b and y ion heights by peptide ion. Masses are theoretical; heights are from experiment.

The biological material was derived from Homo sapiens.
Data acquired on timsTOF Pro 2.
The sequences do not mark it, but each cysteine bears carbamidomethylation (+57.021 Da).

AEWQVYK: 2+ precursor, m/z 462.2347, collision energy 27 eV
723.3824=999 [y5+]
852.4250=500 [y6+]
537.3031=322 [y4+]
310.1761=286 [y2+]
409.2445=286 [y3+]
515.2249=217 [b4+]

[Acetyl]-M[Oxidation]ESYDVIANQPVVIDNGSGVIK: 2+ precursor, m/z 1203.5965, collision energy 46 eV
783.2866=999 [b6+]
684.2181=779 [b5+]
1001.5626=708 [y10+]
789.4101=700 [y8+]
1100.6310=684 [y11+]
1325.7423=645 [y13+]
674.3832=614 [y7+]
416.2867=543 [y4+]
560.3402=527 [y6+]
896.3706=480 [b7+]
1197.6837=472 [y12+]
260.1969=448 [y2+]
1623.9065=440 [y16+]
1306.5620=401 [b11+]
902.4942=385 [y9+]
569.1912=362 [b4+]
1510.8224=362 [y15+]
967.4077=268 [b8+]
406.1279=212 [b3+]
1504.6989=212 [b13+]
1209.5093=181 [b10+]
1081.4507=87 [b9+]
1439.7853=79 [y14+]

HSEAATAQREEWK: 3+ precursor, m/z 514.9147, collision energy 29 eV
703.3389=999 [y12++]
496.2150=855 [b5+]
595.3016=840 [y10++]
597.2627=741 [b6+]
875.4370=741 [y6+]
541.2547=674 [b10++]
559.7831=651 [y9++]
299.1350=643 [b6++]
333.1921=568 [y2+]
659.8229=477 [y11++]
591.2773=424 [y4+]
354.1408=409 [b3+]
425.1779=386 [b4+]
1047.5217=371 [y8+]
946.4741=356 [y7+]
605.7760=340 [b11++]
747.3784=288 [y5+]
698.8157=220 [b12++]
1210.5447=151 [b11+]
1118.5590=76 [y9+]

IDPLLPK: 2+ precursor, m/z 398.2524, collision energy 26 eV
567.3865=999 [y5+]
244.1656=369 [y2+]
682.4134=333 [y6+]
470.3337=238 [y4+]
439.2551=65 [b4+]

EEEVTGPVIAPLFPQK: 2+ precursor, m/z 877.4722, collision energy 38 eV
800.4665=999 [y7+]
372.2242=871 [y3+]
645.2726=655 [b6+]
588.2512=615 [b5+]
388.1350=571 [b3+]
1109.6718=541 [y10+]
954.4778=523 [b9+]
913.5505=461 [y8+]
1166.6932=428 [y11+]
729.4294=421 [y6+]
1267.7408=406 [y12+]
519.2925=395 [y4+]
1025.5150=351 [b10+]
487.2035=322 [b4+]
259.0925=249 [b2+]
1382.7202=238 [b13+]
742.3254=230 [b7+]
632.3766=212 [y5+]
1235.6519=209 [b12+]
275.1714=183 [y2+]
841.3938=179 [b8+]
1495.8519=176 [y14+]
1012.6190=168 [y9+]
1479.7729=143 [b14+]
1122.5677=106 [b11+]
1607.8315=84 [b15+]
1366.8093=73 [y13+]

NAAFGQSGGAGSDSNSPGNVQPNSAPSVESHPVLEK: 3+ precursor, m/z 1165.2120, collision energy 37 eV
690.3619=999 [y13++]
909.4733=624 [y17++]
859.9390=500 [y16++]
1288.6147=437 [y25++]
589.2729=392 [b6+]
1590.8123=392 [y15+]
1005.4385=339 [b12+]
795.9097=259 [y15++]
861.3849=259 [b10+]
918.4064=89 [b11+]

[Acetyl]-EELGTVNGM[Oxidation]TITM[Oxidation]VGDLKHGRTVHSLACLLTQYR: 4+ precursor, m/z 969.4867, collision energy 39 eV
1024.5244=999 [y8+]
730.8876=818 [y12++]
681.3533=647 [y11++]
1361.6995=568 [y11+]
1257.6200=500 [b23++]
1079.5114=465 [b20++]
1208.0858=295 [b22++]
1137.6085=114 [y9+]

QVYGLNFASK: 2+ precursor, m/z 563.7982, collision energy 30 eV
899.4622=999 [y8+]
736.3988=744 [y7+]
305.1819=470 [y3+]
234.1448=392 [y2+]
679.3774=255 [y6+]
452.2504=202 [y4+]
566.2933=137 [y5+]
675.3461=78 [b6+]

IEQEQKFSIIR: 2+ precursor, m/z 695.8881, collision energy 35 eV
401.2871=999 [y3+]
488.3191=742 [y4+]
903.4570=669 [b7+]
763.4825=623 [y6+]
371.1925=578 [b3+]
288.2030=541 [y2+]
500.2351=467 [b4+]
1020.5837=458 [y8+]
891.5411=403 [y7+]
1148.6422=403 [y9+]
990.4891=339 [b8+]
635.3875=211 [y5+]
628.2937=192 [b5+]
756.3887=183 [b6+]
1216.6572=183 [b10+]

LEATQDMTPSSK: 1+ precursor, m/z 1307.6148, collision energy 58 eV
765.3447=999 [y7+]
890.3924=847 [b8+]
418.2296=822 [y4+]
1065.4882=746 [y10+]
658.3043=708 [b6+]
893.4033=619 [y8+]
519.2773=594 [y5+]
1074.4772=531 [b10+]
650.3178=493 [y6+]
1194.5306=329 [y11+]
1161.5093=126 [b11+]